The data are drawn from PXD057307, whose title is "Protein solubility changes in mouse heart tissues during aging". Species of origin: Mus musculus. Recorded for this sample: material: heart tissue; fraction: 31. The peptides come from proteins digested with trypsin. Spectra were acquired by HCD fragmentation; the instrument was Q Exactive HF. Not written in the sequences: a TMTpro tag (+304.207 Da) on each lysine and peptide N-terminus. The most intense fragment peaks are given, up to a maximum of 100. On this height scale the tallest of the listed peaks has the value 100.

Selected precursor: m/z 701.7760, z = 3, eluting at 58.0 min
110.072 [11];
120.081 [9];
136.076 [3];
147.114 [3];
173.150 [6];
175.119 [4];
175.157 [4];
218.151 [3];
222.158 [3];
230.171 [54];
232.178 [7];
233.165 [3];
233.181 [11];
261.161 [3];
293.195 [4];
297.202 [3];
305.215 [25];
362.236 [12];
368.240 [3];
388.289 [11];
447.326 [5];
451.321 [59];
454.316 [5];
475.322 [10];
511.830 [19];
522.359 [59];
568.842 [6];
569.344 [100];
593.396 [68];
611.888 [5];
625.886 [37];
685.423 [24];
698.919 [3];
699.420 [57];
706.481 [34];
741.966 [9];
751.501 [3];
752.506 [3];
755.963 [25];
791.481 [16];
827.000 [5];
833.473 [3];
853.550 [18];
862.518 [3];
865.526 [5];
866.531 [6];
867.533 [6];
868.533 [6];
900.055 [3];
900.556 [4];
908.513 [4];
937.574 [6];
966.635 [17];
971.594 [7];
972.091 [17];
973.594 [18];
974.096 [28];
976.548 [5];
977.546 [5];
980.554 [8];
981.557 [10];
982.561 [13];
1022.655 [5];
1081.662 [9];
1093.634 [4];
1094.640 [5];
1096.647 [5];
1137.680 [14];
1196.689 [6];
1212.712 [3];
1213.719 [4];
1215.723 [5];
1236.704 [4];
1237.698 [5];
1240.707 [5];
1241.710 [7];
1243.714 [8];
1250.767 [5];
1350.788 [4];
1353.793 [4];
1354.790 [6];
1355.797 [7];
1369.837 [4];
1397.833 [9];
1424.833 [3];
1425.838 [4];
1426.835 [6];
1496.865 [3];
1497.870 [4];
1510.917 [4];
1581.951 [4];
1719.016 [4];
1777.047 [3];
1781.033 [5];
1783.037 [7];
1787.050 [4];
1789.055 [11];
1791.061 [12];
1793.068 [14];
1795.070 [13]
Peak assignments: b5++ 569.34 | y3 593.40 | y2 522.36 | y1 451.32 | b7++ 699.42 | b6++ 625.89 | y4 706.48 | b8++ 755.96 | whole tag 305.22 | b4++ 511.83 | y5 853.55 | y6 966.64 | b9++ 791.48 | b5 1137.68 | b1 362.24 | b2 475.32 | immonium F 120.08 | y7 1081.66 | b7 1397.83 | y8 1196.69 | b10++ 827.00 | b6 1250.77 | b4 1022.66 | a2 447.33 | b3++ 454.32 | b8 1510.92 | a7 1369.84 | b9 1581.95 | internal-LF-CO 233.17 | y3++ 297.20 | internal-LF 261.16
Interpretation: GLKDDLFLAAK
Reliability: near certain
Monoisotopic mass: 2102.2921 Da
Mass error: +6.7 ppm
Share of listed intensity explained: 56%
From protein: Histone-lysine N-methyltransferase Smyd1 (Smyd1, P97443)
Neutral mass: 2102.306 Da